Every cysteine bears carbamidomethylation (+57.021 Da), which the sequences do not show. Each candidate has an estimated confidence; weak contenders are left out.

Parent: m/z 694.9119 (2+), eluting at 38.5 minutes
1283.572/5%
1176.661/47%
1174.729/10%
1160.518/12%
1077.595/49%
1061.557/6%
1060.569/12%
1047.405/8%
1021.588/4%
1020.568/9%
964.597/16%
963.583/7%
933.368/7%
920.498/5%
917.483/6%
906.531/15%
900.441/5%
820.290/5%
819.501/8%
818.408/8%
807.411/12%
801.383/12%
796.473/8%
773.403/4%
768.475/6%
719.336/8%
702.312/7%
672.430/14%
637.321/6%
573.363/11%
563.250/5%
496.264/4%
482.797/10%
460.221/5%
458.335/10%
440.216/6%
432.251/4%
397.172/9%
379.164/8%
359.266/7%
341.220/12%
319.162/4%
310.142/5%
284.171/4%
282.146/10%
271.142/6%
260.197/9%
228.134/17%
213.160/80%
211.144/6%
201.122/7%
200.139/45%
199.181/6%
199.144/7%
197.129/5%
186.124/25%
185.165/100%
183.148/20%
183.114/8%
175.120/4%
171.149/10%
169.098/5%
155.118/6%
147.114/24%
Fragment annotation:
y1+ +K 147.114
y2+ +L 260.197
y3+ +V 359.266
y4+ +V 458.335
y5+ +D 573.363
y6+ +V 672.430
y7+ +F 819.501
y8+ +S 906.531
y9+ +N 1020.568
y10+ +G 1077.595
y11+ +V 1176.661
b2+ +IV 213.160
y10-NH3+ 1060.569
a2+ 185.165
int VV-CO 171.149
int VV 199.144
int VGN 271.142
ID: IVVGNSFVDVVLK [0.99]
Theoretical neutral mass: 1387.8075 Da
Precursor error: +1.3 ppm
Matched intensity: 51%
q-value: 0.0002

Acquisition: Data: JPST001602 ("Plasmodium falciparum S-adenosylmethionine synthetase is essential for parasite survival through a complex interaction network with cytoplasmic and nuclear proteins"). Peptides were produced with trypsin as the protease. The spectra were recorded with HCD fragmentation.